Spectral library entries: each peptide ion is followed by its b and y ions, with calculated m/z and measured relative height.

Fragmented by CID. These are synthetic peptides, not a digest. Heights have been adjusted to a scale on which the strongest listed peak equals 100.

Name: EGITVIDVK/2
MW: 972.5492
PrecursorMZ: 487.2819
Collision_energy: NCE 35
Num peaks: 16
147.113 3 y1
187.071 3 b2
246.181 6 y2
300.155 5 b3
337.708 3 y6++
361.208 55 y3
394.250 3 y7++
401.203 2 b4
474.292 100 y4
500.271 1 b5
573.361 27 y5
613.356 2 b6
674.408 26 y6
728.383 2 b7
787.492 2 y7
827.451 1 b8

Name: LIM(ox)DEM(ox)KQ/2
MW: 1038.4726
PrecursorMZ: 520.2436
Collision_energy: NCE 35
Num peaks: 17
147.076 1 y1
227.175 23 b2
275.171 7 y2
276.128 2 y4++
374.211 17 b3
407.159 35 y6++
422.207 9 y3
447.209 6 b7++
463.702 16 y7++
489.238 10 b4
551.249 7 y4
618.280 7 b5
666.276 33 y5
765.316 12 b6
813.312 100 y6
893.411 27 b7
926.396 3 y7

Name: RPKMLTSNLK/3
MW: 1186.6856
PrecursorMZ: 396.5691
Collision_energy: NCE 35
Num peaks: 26
130.602 10 y2++
147.113 11 y1
187.624 3 y3++
231.140 1 y4++
254.161 42 b2
257.152 12 b4++
260.197 7 y2
281.663 3 y5++
313.694 18 b5++
338.205 11 y6++
364.218 14 b6++
374.240 10 y3
382.256 68 b3
403.726 6 y7++
407.734 2 b7++
461.272 33 y4
464.755 8 b8++
467.773 32 y8++
513.297 28 b4
516.299 8 y9++
521.297 23 b9++
562.320 100 y5
626.381 4 b5
675.404 30 y6
806.444 8 y7
814.460 6 b7

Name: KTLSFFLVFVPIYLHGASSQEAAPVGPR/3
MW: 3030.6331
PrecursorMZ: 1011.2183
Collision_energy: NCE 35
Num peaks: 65
329.193 5 y3
343.234 2 b3
362.705 2 b6++
398.719 2 y8++
419.247 5 b7++
428.262 2 y4
468.781 7 b8++
506.265 2 y10++
525.314 24 y5
542.315 3 b9++
549.781 4 y11++
577.334 7 b5
585.299 4 y12++
591.850 7 b10++
596.352 19 y6
613.810 5 y13++
640.376 4 b11++
667.389 16 y7
682.339 35 y14++
696.918 8 b12++
724.403 17 b6
738.881 12 y15++
778.450 7 b13++
796.431 15 y8
820.413 15 y16++
834.992 11 b14++
837.487 22 b7
903.521 13 b15++
924.490 41 y9
925.481 100 y18++
932.032 24 b16++
936.555 48 b8
967.551 36 b17++
975.016 60 y19++
1048.550 89 y20++
1054.583 15 b19++
1083.624 39 b9
1098.084 37 y21++
1098.554 69 y11
1118.612 13 b20++
1154.626 58 y22++
1169.591 22 y12
1182.692 51 b10
1183.133 29 b21++
1218.652 37 b22++
1226.612 77 y13
1228.160 55 y23++
1254.170 34 b23++
1279.745 16 b11
1301.694 35 y24++
1302.697 23 b24++
1345.210 26 y25++
1352.231 3 b25++
1363.671 37 y14
1380.742 8 b26++
1392.829 15 b12
1401.753 27 y26++
1429.268 8 b27++
1452.276 12 y27++
1476.755 7 y15
1555.892 7 b13
1639.819 5 y16
1668.976 11 b14
1849.956 12 y18
1949.024 3 y19

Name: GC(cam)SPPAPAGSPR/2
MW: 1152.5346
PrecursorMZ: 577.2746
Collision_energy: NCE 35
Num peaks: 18
218.059 3 b2
272.172 3 y2
292.661 1 y6++
305.091 3 b3
359.204 1 y3
376.706 2 y8++
402.144 1 b4
416.225 4 y4
425.233 100 y9++
468.749 40 y10++
570.234 3 b6
584.315 26 y6
655.352 4 y7
738.324 2 b8
752.405 10 y8
849.458 18 y9
882.377 4 b10
936.490 12 y10

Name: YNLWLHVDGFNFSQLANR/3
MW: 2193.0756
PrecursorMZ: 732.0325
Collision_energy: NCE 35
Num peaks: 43
278.114 16 b2
289.162 13 y2
301.174 11 y5++
344.690 5 y6++
360.199 26 y3
391.198 11 b3
414.214 8 b6++
418.225 18 y7++
463.748 5 b7++
473.283 68 y4
475.246 21 y8++
521.261 16 b8++
548.780 18 y9++
549.772 11 b9++
577.277 26 b4
601.342 71 y5
623.306 26 b10++
634.805 11 y11++
680.328 50 b11++
684.339 29 y12++
688.374 100 y6
690.361 26 b5
752.868 8 y13++
753.862 29 b12++
797.378 37 b13++
809.410 32 y14++
827.420 26 b6
835.442 39 y7
861.407 47 b14++
902.450 55 y15++
917.949 45 b15++
926.488 21 b7
949.485 37 y8
953.468 32 b16++
958.992 26 y16++
1010.489 16 b17++
1016.013 8 y17++
1041.515 13 b8
1098.537 5 b9
1153.575 5 y10
1245.605 11 b10
1268.602 3 y11
1359.648 5 b11

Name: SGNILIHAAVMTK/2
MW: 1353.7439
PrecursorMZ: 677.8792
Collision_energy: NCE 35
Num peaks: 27
248.160 6 y2
259.104 14 b3
372.188 20 b4
379.201 21 y3
439.248 2 b9++
478.269 15 y4
485.272 27 b5
488.782 3 b10++
492.289 9 y9++
548.831 9 y10++
549.307 22 y5
554.303 4 b11++
598.356 18 b6
604.826 5 b12++
605.852 17 y11++
620.344 35 y6
634.363 8 y12++
735.415 16 b7
757.403 100 y7
806.452 16 b8
870.487 96 y8
877.489 15 b9
976.557 34 b10
983.571 84 y9
1096.655 6 y10
1107.598 14 b11
1208.646 12 b12

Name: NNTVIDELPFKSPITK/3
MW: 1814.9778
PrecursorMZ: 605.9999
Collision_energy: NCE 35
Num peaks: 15
229.093 11 b2
330.141 4 b3
429.209 4 b4
459.276 7 y8++
515.818 9 y9++
542.293 2 b5
545.329 1 y5
580.340 6 y10++
637.853 9 y11++
694.395 100 y12++
743.929 80 y13++
786.363 9 b7
794.453 72 y14++
851.475 3 y15++
917.545 1 y8